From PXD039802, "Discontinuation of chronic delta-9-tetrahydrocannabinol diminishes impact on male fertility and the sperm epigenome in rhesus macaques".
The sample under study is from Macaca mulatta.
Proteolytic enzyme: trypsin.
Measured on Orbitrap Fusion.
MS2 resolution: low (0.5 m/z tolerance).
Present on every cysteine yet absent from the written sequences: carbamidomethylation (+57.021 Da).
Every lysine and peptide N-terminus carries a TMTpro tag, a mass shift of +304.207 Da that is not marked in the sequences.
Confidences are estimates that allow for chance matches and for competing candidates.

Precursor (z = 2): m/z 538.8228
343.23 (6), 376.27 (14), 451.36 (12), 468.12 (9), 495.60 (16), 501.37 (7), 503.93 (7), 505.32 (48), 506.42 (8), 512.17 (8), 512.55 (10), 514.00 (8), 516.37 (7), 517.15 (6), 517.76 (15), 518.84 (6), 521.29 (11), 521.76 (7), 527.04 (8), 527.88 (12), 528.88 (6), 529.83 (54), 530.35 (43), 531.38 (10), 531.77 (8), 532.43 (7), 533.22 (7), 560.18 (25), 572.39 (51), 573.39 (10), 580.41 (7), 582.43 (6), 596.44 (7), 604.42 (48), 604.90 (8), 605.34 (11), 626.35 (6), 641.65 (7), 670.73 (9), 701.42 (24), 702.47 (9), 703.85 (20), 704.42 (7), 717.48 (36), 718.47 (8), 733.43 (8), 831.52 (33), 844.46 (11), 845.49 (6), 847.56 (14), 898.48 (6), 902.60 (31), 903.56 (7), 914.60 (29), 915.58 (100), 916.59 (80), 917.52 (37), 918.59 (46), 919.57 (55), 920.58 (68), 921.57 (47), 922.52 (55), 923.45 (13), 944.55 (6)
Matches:
- AEVINAR (high, 99%)
Modifications: only the fixed ones
Formula: C40[13C]7H82N12[15N]2O14
Precursor mass error: -0.0 ppm
Intensity explained: 30%
Fragment assignments: 572.39 is y5; 701.42 is y6; 376.27 is b1; 505.32 is b2; 604.42 is b3; 717.48 is b4; 831.52 is b5; 902.60 is b6; 343.23 is y3-NH3; 529.83 is p-H2O++; 506.42 is b2 isotope; 573.39 is y5 isotope; 702.47 is y6 isotope; 718.47 is b4 isotope; 903.56 is b6 isotope